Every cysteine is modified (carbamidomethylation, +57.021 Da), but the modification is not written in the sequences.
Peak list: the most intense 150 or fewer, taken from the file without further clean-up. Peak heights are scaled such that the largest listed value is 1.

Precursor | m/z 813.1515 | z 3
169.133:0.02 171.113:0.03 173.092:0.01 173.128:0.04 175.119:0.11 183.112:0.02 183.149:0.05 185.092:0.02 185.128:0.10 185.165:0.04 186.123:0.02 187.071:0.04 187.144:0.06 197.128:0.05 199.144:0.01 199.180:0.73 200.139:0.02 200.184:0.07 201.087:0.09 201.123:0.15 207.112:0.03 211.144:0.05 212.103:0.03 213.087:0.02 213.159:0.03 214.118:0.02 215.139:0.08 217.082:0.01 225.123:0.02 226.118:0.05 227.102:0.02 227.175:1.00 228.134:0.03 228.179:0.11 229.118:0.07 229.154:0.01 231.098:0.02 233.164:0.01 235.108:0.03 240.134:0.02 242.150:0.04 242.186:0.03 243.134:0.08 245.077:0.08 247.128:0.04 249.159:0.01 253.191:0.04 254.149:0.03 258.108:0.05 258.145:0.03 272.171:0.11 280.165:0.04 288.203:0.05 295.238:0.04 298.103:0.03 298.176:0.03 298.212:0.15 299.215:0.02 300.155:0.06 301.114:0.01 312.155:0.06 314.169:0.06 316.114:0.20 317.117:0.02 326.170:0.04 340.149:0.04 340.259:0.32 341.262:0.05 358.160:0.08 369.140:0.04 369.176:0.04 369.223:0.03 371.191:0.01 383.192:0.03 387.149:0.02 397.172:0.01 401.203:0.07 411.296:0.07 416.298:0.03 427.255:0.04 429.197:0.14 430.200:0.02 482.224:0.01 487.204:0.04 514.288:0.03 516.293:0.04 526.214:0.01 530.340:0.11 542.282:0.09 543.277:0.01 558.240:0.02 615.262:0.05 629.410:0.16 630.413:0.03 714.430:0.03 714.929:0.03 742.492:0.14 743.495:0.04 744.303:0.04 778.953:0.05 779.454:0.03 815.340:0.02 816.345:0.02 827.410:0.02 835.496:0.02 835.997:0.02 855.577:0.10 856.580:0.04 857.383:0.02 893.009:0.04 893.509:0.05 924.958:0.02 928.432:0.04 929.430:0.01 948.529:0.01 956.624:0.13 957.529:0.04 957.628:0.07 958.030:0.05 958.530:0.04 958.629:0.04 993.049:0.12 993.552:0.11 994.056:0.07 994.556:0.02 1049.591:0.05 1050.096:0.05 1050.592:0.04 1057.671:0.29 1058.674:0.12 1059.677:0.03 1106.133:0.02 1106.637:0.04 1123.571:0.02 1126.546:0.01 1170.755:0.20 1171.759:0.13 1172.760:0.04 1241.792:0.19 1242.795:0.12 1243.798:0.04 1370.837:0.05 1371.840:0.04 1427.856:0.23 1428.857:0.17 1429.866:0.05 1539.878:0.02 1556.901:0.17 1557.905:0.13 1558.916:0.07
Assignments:
| m/z | ion |
|---|---|
| 173.09 | int. AE-CO |
| 175.12 | y1 |
| 185.13 | int. IA |
| 185.17 | int. IV-CO |
| 186.12 | int. VN-CO |
| 187.07 | int. EG |
| 187.14 | int. LT-CO |
| 197.13 | int. LT-H2O |
| 199.18 | a2 |
| 200.14 | y3-NH3++ |
| 200.18 | a2 iso1 |
| 201.09 | int. AE |
| 201.12 | int. DI-CO |
| 213.16 | int. IV |
| 214.12 | int. VN |
| 215.14 | int. LT |
| 217.08 | int. ED-CO |
| 225.12 | int. IE-H2O |
| 227.18 | b2 |
| 228.18 | b2 iso1 |
| 229.12 | int. DI |
| 242.19 | int. KL |
| 243.13 | int. IE |
| 245.08 | int. ED |
| 258.11 | int. GEA |
| 288.20 | y2 |
| 298.10 | int. AED-H2O |
| 298.21 | int. IIA |
| 299.22 | int. IIA iso1 |
| 300.16 | int. IEG |
| 314.17 | int. IAE |
| 316.11 | int. AED |
| 317.12 | int. AED iso1 |
| 340.15 | int. EDI-H2O |
| 340.26 | b3 |
| 341.26 | b3 iso1 |
| 358.16 | int. EDI |
| 371.19 | int. GEAL |
| 387.15 | int. EGEA |
| 411.30 | int. LIIA |
| 416.30 | y3 |
| 427.26 | int. IIAE |
| 429.20 | int. IAED |
| 430.20 | int. IAED iso1 |
| 487.20 | int. EDIE |
| 530.34 | y4 |
| 629.41 | y5 |
| 630.41 | y5 iso1 |
| 714.43 | y13++ |
| 714.93 | y13++ iso1 |
| 742.49 | y6 |
| 743.50 | y6 iso1 |
| 778.95 | y14++ |
| 779.45 | y14++ iso1 |
| 835.50 | y15++ |
| 836.00 | y15++ iso1 |
| 855.58 | y7 |
| 856.58 | y7 iso1 |
| 893.01 | y16++ |
| 893.51 | y16++ iso1 |
| 948.53 | y17-H2O++ |
| 956.62 | y8 |
| 957.53 | y17++ |
| 957.63 | y8 iso1 |
| 958.03 | y17++ iso1 |
| 958.53 | y17++ iso2 |
| 958.63 | y8 iso2 |
| 993.05 | y18++ |
| 993.55 | y18++ iso1 |
| 994.06 | y18++ iso2 |
| 994.56 | y18++ iso3 |
| 1049.59 | y19++ |
| 1050.10 | y19++ iso1 |
| 1050.59 | y19++ iso2 |
| 1057.67 | y9 |
| 1058.67 | y9 iso1 |
| 1059.68 | y9 iso2 |
| 1106.13 | y20++ |
| 1106.64 | y20++ iso1 |
| 1170.76 | y10 |
| 1171.76 | y10 iso1 |
| 1172.76 | y10 iso2 |
| 1241.79 | y11 |
| 1242.80 | y11 iso1 |
| 1243.80 | y11 iso2 |
| 1370.84 | y12 |
| 1371.84 | y12 iso1 |
| 1427.86 | y13 |
| 1428.86 | y13 iso1 |
| 1429.87 | y13 iso2 |
| 1539.88 | y14-NH3 |
| 1556.90 | y14 |
| 1557.91 | y14 iso1 |
| 1558.92 | y14 iso2 |
Hits:
1. LLIIAEDIEGEALTTLIVNKLR, near certain, 99%
Elemental formula: C110H193N27O34
Theoretical neutral mass: 2436.4203 Da
Mass error: +5.1 ppm
Bonds covered: 20 of 21
Protein match: Chaperonin GroEL (groL, A0AAQ2Z755)
Protein positions: 245-266
Organism: Roseburia intestinalis
Order not shown by the fragments: none

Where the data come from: The sample comes from Roseburia intestinalis L1-82. Recorded for this sample: strain: L1-82; genome: PRJNA30005; medium: YCFA with 0.5% glucose; time: mid-exponential phase. The digest was prepared with trypsin. Tandem mass spectra were obtained on Q Exactive by means of HCD fragmentation.